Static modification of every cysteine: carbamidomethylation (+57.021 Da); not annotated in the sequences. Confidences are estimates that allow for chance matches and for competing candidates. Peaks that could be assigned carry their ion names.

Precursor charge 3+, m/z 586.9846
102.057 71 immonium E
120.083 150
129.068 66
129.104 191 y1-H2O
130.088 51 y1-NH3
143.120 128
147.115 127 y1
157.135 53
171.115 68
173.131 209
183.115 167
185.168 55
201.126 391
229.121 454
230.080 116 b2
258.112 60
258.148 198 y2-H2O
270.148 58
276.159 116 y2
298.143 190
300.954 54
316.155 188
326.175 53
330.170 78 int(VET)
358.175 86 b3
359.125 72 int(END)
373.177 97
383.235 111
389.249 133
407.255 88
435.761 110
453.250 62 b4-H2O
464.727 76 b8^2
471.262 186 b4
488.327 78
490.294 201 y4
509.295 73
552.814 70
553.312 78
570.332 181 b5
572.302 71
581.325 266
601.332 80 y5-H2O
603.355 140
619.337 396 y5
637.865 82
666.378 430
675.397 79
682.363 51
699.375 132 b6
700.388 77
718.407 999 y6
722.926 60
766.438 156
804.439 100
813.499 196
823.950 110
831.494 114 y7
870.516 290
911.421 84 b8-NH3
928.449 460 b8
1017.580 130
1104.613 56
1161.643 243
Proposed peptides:
1. DNKIVENDIVETLEK: 0.99
Formula: C75H127N19O29
Calculated monoisotopic mass: 1757.9047 Da
Error: +15.5 ppm
Protein: ATP-dependent 6-phosphofructokinase (pfkA, A0AAW9JY02)
Residues: 288-302
Neutral mass: 1757.932 Da
Residues the ladder does not order: D1-N2, N7-D8, T12-L13
Likely also present: LDSIGIGSFGPIDVNKK (3+), giving 229.121 = b2; 316.155 = b3; 488.327 = y4; 603.355 = y5; 813.499 = y7; 870.516 = y8; 1017.580 = y9; 1104.613 = y10; 1161.643 = y11

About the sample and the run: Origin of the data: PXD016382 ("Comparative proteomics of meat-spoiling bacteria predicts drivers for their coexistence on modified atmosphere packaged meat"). Sample details: material: bacterial cells; medium: meat simulation medium; time: exponential growth phase. Digestion of the proteins employed trypsin. Acquisition: HCD on Q Exactive HF-X.